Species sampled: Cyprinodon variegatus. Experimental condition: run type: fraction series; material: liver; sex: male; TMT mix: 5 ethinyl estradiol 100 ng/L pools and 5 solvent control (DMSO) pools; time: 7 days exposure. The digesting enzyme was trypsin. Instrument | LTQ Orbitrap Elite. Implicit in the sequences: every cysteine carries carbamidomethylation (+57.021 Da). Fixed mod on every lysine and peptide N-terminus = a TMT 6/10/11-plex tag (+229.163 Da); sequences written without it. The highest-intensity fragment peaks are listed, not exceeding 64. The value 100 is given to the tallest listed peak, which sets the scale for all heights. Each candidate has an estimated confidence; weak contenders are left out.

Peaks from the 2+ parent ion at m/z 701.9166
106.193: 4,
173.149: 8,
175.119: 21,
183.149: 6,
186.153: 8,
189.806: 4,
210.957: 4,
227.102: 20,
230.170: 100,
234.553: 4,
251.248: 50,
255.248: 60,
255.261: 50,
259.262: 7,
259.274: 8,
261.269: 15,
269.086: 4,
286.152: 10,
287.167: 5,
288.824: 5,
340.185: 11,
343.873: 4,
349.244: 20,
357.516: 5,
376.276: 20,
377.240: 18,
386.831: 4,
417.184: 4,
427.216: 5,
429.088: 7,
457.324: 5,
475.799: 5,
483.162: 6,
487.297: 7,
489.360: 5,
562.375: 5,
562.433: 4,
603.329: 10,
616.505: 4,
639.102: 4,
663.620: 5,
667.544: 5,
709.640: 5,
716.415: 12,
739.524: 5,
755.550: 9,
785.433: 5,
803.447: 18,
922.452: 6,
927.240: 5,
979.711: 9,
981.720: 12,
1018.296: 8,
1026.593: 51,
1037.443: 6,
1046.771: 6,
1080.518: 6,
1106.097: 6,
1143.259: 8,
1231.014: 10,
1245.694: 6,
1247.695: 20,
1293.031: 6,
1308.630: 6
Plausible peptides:
- FPELSLALQR (98%)
Modified residues: only the fixed ones | Formula: C62[13C]4H108N15[15N]O17 | Theoretical neutral mass: 1401.8183 Da | Precursor error: +0.3 ppm | Matched intensity: 37% | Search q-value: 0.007 | Neutral mass: 1401.819 Da
Peaks accounted for:
y1: 175.12
y4: 487.30
y9: 1026.59
b1: 377.24
b3: 603.33
b4: 716.42
b5: 803.45
y2-NH3: 286.15
b5-H2O: 785.43
a1: 349.24
PEL internal: 340.19
PELS internal: 427.22
cleaved tag: 230.17